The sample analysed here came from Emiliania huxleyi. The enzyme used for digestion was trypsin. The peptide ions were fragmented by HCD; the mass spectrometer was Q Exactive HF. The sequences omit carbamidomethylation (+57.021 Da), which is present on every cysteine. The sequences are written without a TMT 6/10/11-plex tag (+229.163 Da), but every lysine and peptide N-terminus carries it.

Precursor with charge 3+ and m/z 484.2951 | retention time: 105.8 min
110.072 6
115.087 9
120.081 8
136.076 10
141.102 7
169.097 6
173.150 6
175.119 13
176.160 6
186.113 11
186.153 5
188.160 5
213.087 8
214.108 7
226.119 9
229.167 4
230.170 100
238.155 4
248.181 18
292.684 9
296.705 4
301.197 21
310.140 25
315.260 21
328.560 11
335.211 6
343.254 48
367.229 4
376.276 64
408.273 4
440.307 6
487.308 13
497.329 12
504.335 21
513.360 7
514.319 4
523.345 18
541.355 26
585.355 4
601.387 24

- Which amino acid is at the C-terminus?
  Lysine [K].

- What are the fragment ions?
  376.28 y1; 504.34 y2; 601.39 y3; 301.20 y3++; 343.25 b1; 440.31 b2; 541.36 b3; 487.31 y2-NH3; 292.68 y3-NH3++; 523.35 b3-H2O; 315.26 a1; 513.36 a3; 213.09 internal PD; 226.12 internal PQ; 310.14 internal PPD; 230.17 intact tag

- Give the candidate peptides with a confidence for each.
  LPTPPDPQK
Est. probability: 0.99

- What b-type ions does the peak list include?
  b1, b2 and b3.

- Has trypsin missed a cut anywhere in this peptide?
  Zero missed sites.

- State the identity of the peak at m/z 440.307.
  Ion: b2. m/z: 440.307. Corresponds to the first 2 residues (LP), charge 1+.